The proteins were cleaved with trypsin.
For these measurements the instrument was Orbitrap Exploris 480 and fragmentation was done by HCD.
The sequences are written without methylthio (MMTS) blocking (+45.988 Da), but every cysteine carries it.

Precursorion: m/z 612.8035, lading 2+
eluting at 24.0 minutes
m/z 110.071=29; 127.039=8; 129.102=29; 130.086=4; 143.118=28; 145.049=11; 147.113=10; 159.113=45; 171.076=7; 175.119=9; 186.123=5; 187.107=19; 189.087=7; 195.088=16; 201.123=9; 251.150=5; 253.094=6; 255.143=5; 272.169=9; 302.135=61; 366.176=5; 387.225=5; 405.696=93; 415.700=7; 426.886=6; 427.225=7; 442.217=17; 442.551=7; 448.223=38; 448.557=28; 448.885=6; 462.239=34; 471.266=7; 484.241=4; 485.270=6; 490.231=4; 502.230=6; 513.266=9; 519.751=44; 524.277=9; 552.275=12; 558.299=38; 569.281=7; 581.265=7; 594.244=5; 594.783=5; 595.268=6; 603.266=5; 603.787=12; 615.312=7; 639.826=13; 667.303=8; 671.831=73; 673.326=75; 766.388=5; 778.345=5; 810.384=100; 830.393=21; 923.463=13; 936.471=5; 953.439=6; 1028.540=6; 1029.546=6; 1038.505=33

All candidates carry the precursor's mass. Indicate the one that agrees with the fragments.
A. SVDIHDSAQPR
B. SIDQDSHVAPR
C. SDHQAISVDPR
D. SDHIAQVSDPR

Choose A, SVDIHDSAQPR. Counting the matched b and y ions gives 17 for A, 5 for B, 4 for C and 4 for D.

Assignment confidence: 99%
Fragment matches: 110.071 = imm H, 159.113 = a2, 175.119 = y1, 187.107 = b2, 251.150 = internal IH, 253.094 = internal HD, 255.143 = y2-NH3, 272.169 = y2, 302.135 = b3, 366.176 = internal DIH, 405.696 = y7++, 462.239 = y8++, 471.266 = y4, 519.751 = y9++, 552.275 = b5, 558.299 = y5, 569.281 = y10++, 667.303 = b6, 673.326 = y6, 810.384 = y7, 923.463 = y8, 953.439 = b9, 1038.505 = y9